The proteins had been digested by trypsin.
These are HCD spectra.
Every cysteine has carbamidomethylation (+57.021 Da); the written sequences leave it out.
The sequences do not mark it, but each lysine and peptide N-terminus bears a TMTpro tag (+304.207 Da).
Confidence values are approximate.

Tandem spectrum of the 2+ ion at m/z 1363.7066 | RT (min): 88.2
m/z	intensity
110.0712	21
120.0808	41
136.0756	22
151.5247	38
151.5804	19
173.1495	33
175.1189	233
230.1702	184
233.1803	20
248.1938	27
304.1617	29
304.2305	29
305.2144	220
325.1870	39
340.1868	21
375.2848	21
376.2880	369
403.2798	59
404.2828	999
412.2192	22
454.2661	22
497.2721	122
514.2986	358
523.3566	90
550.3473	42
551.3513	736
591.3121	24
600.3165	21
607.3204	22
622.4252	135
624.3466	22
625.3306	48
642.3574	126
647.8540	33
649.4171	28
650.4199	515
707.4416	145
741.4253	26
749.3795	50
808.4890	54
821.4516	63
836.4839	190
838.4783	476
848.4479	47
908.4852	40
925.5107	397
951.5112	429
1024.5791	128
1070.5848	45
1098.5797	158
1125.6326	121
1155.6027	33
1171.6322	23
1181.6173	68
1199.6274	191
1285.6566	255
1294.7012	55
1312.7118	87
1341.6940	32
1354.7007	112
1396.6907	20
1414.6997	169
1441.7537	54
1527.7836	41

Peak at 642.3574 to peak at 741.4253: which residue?
Delta = 99.0679; match: valine (V) (residue mass 99.0684).

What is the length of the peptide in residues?
It has 21 residues.

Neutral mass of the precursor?
Computed: 2725.399 Da. Method: (m/z − 1.00728) × 2.

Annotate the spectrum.
175.1189 (y1), 304.1617 (y2), 514.2986 (y4), 642.3574 (y5), 741.4253 (y6), 838.4783 (y7), 925.5107 (y8), 1024.5791 (y9), 1125.6326 (y10), 1285.6566 (y11), 1414.6997 (y12), 1527.7836 (y13), 404.2828 (b1), 551.3513 (b2), 650.4199 (b3), 707.4416 (b4), 836.4839 (b5), 951.5112 (b6), 1098.5797 (b7), 1199.6274 (b8), 1312.7118 (b9), 1441.7537 (b10), 497.2721 (y4-NH3), 624.3466 (y5-H2O), 625.3306 (y5-NH3), 821.4516 (y7-NH3), 908.4852 (y8-NH3), 1396.6907 (y12-H2O), 1181.6173 (b8-H2O), 1294.7012 (b9-H2O), 376.2880 (a1), 523.3566 (a2), 622.4252 (a3), 808.4890 (a5), 1070.5848 (a7), 1171.6322 (a8), 1354.7007 (prec-H2O++), 325.1870 (int PVQ), 340.1868 (int PLE), 412.2192 (int SPVQ), 120.0808 (immonium F), 305.2144 (whole tag)

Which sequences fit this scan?
VFVGEDFTIECTVSPVQPLER
Certainty: firm

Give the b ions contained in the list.
b1, b2, b3, b4, b5, b6, b7, b8, b9 and b10.

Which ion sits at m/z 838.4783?
At m/z 838.4783: y7, corresponding to the last 7 residues (PVQPLER), charge 1+.